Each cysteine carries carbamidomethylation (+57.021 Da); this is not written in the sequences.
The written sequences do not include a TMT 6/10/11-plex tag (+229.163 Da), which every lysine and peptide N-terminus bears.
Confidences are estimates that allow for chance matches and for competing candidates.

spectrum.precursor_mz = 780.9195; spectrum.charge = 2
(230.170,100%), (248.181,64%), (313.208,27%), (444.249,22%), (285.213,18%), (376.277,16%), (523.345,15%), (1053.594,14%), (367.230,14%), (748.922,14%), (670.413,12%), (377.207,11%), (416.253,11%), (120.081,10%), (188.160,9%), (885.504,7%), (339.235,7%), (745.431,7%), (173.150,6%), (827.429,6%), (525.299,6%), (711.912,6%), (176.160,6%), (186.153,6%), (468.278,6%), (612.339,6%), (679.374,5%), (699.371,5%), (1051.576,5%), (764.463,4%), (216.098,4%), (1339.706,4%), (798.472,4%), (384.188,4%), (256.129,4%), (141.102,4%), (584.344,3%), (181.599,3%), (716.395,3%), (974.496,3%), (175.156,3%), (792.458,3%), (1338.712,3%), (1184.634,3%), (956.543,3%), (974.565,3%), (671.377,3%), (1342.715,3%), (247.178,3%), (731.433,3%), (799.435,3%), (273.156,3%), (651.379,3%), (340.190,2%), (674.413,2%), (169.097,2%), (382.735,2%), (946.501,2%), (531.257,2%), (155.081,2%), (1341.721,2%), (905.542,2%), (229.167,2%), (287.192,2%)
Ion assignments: 376.277 = y1, 523.345 = y2, 670.413 = y3, 798.472 = y4, 885.504 = y5, 956.543 = y6, 1053.594 = y7, 1184.634 = y8, 377.207 = b1, 444.249 = b2-64, 612.339 = b4-64, 699.371 = b5-64, 827.429 = b6-64, 974.496 = b7-64, 748.922 = p-64^2, 120.081 = immonium F, 230.170 = cleaved tag
Leading candidate: M(+15.99)MPASQFFK, probability 99%
Mods: oxidation on M1
Formula: C66[13C]8H115N13[15N]2O17S2
Calculated mass: 1559.8246 Da
Error: -0.1 ppm
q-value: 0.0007
Order not fixed by the main ion series: none

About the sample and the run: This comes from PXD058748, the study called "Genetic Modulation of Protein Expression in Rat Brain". The sample was sourced from Rattus norvegicus. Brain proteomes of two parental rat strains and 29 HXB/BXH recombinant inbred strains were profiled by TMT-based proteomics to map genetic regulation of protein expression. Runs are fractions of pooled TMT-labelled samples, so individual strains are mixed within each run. Sample details: material: whole brain. The enzyme used for digestion was trypsin. Fragmentation: HCD; instrument: Orbitrap Fusion.